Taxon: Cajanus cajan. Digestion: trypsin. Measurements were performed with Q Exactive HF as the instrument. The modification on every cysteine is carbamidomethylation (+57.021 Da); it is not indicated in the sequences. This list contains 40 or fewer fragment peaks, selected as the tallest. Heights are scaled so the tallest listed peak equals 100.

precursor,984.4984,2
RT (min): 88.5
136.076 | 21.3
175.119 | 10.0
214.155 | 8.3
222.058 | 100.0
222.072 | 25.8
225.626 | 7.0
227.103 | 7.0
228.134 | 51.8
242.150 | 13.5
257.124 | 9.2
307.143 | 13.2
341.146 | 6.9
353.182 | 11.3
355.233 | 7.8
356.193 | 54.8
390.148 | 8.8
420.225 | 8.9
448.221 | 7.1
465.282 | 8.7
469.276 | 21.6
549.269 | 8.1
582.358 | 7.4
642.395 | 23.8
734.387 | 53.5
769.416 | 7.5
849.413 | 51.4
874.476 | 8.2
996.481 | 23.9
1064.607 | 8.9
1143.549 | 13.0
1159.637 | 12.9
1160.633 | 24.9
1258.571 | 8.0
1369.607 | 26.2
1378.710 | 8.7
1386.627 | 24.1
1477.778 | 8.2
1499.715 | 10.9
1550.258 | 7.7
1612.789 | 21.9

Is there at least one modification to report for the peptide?
Yes. Reportable: oxidation on M8.

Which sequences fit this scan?
VQQLLKDM(ox)FSVNELCK
Assignment confidence: 99%
Close rivals: none

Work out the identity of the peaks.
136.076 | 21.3 [unassigned]
175.119 | 10.0 [unassigned]
214.155 | 8.3 [QL-CO internal]
222.058 | 100.0 [unassigned]
222.072 | 25.8 [unassigned]
225.626 | 7.0 [unassigned]
227.103 | 7.0 [unassigned]
228.134 | 51.8 [b2]
242.150 | 13.5 [QL internal]
257.124 | 9.2 [QQ internal]
307.143 | 13.2 [y2]
341.146 | 6.9 [unassigned]
353.182 | 11.3 [unassigned]
355.233 | 7.8 [QLL internal]
356.193 | 54.8 [b3]
390.148 | 8.8 [unassigned]
420.225 | 8.9 [y3]
448.221 | 7.1 [FSVN internal]
465.282 | 8.7 [unassigned]
469.276 | 21.6 [b4]
549.269 | 8.1 [y4]
582.358 | 7.4 [b5]
642.395 | 23.8 [unassigned]
734.387 | 53.5 [unassigned]
769.416 | 7.5 [unassigned]
849.413 | 51.4 [y7]
874.476 | 8.2 [unassigned]
996.481 | 23.9 [y8]
1064.607 | 8.9 [unassigned]
1143.549 | 13.0 [unassigned]
1159.637 | 12.9 [unassigned]
1160.633 | 24.9 [unassigned]
1258.571 | 8.0 [unassigned]
1369.607 | 26.2 [y11-NH3]
1378.710 | 8.7 [unassigned]
1386.627 | 24.1 [y11]
1477.778 | 8.2 [unassigned]
1499.715 | 10.9 [y12]
1550.258 | 7.7 [unassigned]
1612.789 | 21.9 [y13]

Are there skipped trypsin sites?
Number missed: 1, directly after K6.

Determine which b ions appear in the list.
b2, b3, b4 and b5.

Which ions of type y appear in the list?
y2, y3, y4, y7, y8, y11, y12 and y13.